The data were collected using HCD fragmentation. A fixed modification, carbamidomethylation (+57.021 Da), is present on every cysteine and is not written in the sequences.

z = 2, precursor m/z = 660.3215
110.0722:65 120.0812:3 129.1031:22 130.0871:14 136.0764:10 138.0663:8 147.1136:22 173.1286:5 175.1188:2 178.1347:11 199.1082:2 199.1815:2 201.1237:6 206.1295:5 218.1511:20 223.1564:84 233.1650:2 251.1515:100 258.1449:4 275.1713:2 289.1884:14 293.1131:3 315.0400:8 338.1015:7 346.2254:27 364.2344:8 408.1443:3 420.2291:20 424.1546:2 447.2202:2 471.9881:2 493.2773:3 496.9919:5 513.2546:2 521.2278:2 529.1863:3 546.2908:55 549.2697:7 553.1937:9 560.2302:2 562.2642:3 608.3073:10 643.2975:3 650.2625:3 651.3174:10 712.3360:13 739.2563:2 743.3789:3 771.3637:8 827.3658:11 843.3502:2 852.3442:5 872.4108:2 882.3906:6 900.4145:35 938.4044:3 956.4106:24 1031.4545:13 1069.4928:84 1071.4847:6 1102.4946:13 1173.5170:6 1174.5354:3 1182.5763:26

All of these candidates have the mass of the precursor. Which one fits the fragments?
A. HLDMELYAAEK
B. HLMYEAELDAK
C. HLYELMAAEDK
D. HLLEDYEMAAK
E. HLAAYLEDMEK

D
The number of matched b and y ions is 5 for A, 7 for B, 5 for C, 18 for D and 5 for E.

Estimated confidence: high
Fragment annotation: 110.0722 [imm. H]; 129.1031 [y1-H2O]; 130.0871 [y1-NH3]; 136.0764 [imm. Y]; 147.1136 [y1]; 201.1237 [y2-NH3]; 218.1511 [y2]; 223.1564 [a2]; 251.1515 [b2]; 289.1884 [y3]; 293.1131 [YE internal]; 346.2254 [b3-H2O]; 364.2344 [b3]; 408.1443 [EDY internal]; 420.2291 [y4]; 424.1546 [YEM internal]; 493.2773 [b4]; 521.2278 [LEDY internal]; 549.2697 [y5]; 608.3073 [b5]; 651.3174 [prec-H2O(2+)]; 712.3360 [y6]; 743.3789 [a6]; 771.3637 [b6]; 827.3658 [y7]; 900.4145 [b7]; 938.4044 [y8-H2O]; 956.4106 [y8]; 1031.4545 [b8]; 1069.4928 [y9]; 1102.4946 [b9]; 1182.5763 [y10]